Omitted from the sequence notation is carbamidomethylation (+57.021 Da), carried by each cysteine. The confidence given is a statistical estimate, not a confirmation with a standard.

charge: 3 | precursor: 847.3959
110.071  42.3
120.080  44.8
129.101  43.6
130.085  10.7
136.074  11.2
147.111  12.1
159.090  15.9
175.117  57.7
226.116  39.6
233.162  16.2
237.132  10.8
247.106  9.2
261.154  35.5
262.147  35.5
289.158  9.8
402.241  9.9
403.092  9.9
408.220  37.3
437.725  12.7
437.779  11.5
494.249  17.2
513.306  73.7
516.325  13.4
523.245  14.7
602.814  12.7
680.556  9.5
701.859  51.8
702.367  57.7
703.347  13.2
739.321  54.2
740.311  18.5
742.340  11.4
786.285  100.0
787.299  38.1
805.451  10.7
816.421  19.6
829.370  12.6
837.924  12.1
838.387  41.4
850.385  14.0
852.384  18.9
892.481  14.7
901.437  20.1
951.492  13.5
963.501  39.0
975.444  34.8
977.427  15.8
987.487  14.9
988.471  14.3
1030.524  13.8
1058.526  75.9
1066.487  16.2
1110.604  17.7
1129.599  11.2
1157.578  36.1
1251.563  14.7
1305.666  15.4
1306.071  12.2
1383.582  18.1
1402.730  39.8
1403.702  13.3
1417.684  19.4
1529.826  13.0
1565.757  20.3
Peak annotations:
y1 +K 147.111
y2 +N 261.154
y3 +F 408.220
y4 +D 523.245
y6 +SE 739.321
y7 +V 838.387
y8 +H 975.444
y10 +EF 1251.563
b4 516.325
b7 +GQD 816.421
b9 +NG 987.487
b9²⁺ 494.249
b10 +A 1058.526
b13 +VME 1417.684
b19²⁺ 1066.487
y1-H2O 129.101
y1-NH3 130.085
imm(H) 110.071
imm(F) 120.080
Proposed peptide: RIFVGQDNGAVMEFHVSEDFNK via the M+1 peak
Estimated probability: 90%
Could also be: -
Chemical formula: C112H167N31O35S
Monoisotopic mass: 2538.1962 Da
Backbone bonds with an ion: 13 of 21
Protein: WD repeat and FYVE domain-containing protein 1 (WDFY1, Q8IWB7)
Residues: 82-103
Residues the ladder does not order: R1-V4, G5-D7, N8-G9, V11-M12, S17-E18

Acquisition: Species: Homo sapiens. Digestion: trypsin. Dissociation method: HCD.